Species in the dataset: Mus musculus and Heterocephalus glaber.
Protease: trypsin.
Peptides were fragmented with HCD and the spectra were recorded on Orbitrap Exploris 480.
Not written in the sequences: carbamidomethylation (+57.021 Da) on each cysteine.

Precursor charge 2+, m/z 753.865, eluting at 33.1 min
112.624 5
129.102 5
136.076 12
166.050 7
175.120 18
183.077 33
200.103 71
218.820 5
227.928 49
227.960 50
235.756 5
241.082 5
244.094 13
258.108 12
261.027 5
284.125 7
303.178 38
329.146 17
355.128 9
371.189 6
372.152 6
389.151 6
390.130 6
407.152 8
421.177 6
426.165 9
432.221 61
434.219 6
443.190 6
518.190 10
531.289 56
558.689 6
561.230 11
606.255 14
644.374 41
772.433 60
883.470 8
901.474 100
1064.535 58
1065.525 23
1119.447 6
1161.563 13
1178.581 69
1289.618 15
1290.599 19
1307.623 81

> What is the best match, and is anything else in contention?
AQENYEQLVEQR
Chance of being right: 99%

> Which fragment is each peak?
y7 = 901.474; y10 = 1307.623; b2 = 200.103; y9 = 1178.581; y3 = 432.221; y6 = 772.433; y8 = 1064.535; y4 = 531.289; y5 = 644.374; y2 = 303.178; b2-NH3 = 183.077; y10-NH3 = 1290.599; y1 = 175.120; b3 = 329.146; y10-H2O = 1289.618; b5 = 606.255; y9-NH3 = 1161.563; EN internal = 244.094; QE internal = 258.108; imm Y = 136.076; b4-NH3 = 426.165; y7-H2O = 883.470; QEN internal = 372.152; b4 = 443.190

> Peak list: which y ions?
y1, y2, y3, y4, y5, y6, y7, y8, y9 and y10.